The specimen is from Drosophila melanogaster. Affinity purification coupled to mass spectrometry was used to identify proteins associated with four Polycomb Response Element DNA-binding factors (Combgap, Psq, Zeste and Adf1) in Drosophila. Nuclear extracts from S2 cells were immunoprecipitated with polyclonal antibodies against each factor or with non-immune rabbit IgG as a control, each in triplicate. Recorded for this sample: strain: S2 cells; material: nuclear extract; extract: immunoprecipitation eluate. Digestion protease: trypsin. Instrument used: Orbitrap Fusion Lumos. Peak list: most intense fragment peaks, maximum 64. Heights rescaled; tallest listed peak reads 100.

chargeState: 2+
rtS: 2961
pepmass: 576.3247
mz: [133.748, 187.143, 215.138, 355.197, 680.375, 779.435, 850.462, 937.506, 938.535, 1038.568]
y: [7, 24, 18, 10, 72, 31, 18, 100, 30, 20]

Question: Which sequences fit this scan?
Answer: LTSAVFSLASR, near certain, 99%

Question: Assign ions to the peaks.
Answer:
187.143,a2
215.138,b2
355.197,b4-H2O
680.375,y6
779.435,y7
850.462,y8
937.506,y9
1038.568,y10

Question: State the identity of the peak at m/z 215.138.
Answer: The peak at m/z 215.138 is assigned to b2, which represents the first 2 residues (LT), charge 1+.

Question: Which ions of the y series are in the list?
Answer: y6, y7, y8, y9 and y10.